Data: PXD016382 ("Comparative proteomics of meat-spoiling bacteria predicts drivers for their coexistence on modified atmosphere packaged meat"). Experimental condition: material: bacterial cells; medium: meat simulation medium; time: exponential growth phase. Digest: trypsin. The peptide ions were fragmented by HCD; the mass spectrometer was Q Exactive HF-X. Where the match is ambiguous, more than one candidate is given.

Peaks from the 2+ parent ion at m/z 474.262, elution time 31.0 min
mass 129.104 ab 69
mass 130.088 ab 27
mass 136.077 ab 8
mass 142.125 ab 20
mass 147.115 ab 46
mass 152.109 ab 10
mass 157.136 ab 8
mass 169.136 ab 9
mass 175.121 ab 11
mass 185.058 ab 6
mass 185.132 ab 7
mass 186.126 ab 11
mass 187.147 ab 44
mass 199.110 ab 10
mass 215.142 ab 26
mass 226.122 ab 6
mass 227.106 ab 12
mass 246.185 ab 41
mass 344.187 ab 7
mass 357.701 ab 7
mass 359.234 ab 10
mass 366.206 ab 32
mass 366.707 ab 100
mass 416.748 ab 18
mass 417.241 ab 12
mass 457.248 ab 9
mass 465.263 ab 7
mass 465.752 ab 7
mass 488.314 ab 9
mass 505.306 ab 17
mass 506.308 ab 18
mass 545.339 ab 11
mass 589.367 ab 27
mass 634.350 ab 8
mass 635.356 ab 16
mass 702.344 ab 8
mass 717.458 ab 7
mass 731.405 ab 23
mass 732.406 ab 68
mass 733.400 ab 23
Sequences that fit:
1) DDKTLEVK [almost certain, 99%]
Modifications: none
Molecular formula: C40H70N10O16
Measured neutral mass: 946.509 Da
Order taken from the database: L5-E6
Fragment matches:
ion	m/z
y(1)	147.115
y(2)	246.185
y(4)	488.314
y(5)	589.367
y(6)	717.458
y(6)++	359.234
y(7)++	416.748
b(6)	702.344
y(1)-H2O	129.104
y(1)-NH3	130.088
precursor-H2O++	465.263
precursor-NH3++	465.752
int. TLE	344.187